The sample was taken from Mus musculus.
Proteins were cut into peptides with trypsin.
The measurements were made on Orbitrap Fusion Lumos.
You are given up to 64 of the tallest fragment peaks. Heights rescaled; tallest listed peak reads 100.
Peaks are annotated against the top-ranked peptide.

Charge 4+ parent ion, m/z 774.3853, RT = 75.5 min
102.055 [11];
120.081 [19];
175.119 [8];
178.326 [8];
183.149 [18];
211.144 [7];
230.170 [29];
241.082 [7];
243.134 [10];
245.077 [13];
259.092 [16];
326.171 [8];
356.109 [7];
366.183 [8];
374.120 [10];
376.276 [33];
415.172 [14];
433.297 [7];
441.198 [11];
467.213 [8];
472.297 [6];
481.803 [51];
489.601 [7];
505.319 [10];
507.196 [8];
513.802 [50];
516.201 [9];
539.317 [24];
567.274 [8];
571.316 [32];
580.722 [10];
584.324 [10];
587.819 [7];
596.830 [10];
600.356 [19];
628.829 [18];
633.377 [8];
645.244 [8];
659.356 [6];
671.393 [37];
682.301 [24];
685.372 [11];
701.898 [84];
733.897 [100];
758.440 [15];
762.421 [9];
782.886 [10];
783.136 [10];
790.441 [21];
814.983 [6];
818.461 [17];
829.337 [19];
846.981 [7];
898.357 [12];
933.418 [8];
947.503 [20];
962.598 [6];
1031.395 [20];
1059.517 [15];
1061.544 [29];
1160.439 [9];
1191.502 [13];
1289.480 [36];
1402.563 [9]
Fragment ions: 175.12 (y1 +R), 513.80 (y6²⁺), 571.32 (y7²⁺ +D), 628.83 (y8²⁺ +D), 685.37 (y9²⁺ +I), 733.90 (y10²⁺ +P), 489.60 (y10³⁺), 790.44 (y11²⁺ +L), 846.98 (y12²⁺ +L), 567.27 (b3 +[+229.1629]-S[+79.9663]LG), 682.30 (b4 +D), 829.34 (b5 +M[+15.9949]), 1031.40 (b7 +SD), 1160.44 (b8 +E), 1289.48 (b9 +E), 1402.56 (b10 +L), 962.60 (y6-CH4SO), 481.80 (y6-CH4SO²⁺), 539.32 (y7-CH4SO²⁺), 596.83 (y8-CH4SO²⁺), 701.90 (y10-CH4SO²⁺), 758.44 (y11-CH4SO²⁺), 814.98 (y12-CH4SO²⁺), 584.32 (b4-H3PO4), 898.36 (b6-H2O), 933.42 (b7-H3PO4), 1191.50 (b9-H3PO4), 326.17 (internal PID), 356.11 (internal DEE-H2O), 374.12 (internal DEE), 441.20 (internal PIDD), 102.06 (immonium E), 230.17 (cleaved tag)
ID: [+229.1629]-S[+79.9663]LGDM[+15.9949]SDEELLLPIDDYLAM[+15.9949]K[+229.1629]R 99%
PTMs: a TMT 6/10/11-plex tag on the N-terminus, phosphorylation on S1, oxidation on M5, oxidation on M20 and a TMT 6/10/11-plex tag on K21 | Chemical formula: C125[13C]8H219N28[15N]2O47PS2 | Monoisotopic mass: 3093.5057 Da | Precursor error: +2.1 ppm | Matched intensity: 63% | Bonds covered: 14 of 21 | Precursor neutral mass: 3093.512 Da
Apparently also in the isolation window: [+229.1629]-LEQQTDDLEGSLEQEK[+229.1629], charge 3, m/z 774.07; its peaks: 376.28 (y1), 472.30 (b2), 505.32 (y2), 600.36 (b3), 633.38 (y3), 762.42 (y4), 1059.52 (b7)